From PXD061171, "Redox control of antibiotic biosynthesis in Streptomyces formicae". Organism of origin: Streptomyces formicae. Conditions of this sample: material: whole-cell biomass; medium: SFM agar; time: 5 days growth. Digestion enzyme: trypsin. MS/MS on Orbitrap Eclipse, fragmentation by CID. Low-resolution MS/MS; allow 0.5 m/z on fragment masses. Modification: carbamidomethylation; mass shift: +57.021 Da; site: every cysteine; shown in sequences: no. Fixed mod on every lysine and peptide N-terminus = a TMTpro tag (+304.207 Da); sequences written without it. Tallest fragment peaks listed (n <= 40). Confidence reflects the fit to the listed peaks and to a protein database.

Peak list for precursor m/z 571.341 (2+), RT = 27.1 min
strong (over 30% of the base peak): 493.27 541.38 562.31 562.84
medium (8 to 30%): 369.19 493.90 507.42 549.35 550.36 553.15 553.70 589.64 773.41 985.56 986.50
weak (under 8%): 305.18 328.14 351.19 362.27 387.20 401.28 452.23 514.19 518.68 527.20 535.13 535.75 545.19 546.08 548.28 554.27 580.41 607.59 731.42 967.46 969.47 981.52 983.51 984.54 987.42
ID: GGPTRPPR, probability 0.90
PTMs: only the fixed ones
Calculated mass: 1140.6688 Da
Share of listed intensity explained: 19%
Protein's organism: Streptomyces formicae
Precursor neutral mass: 1140.667 Da
Residues whose order the peaks leave open: G2-R5
Assigned peaks: y3 = 369.19 | b1 = 362.27 | b5 = 773.41 | b7 = 967.46 | y3-H2O = 351.19 | b2-H2O = 401.28 | precursor-H2O++ = 562.31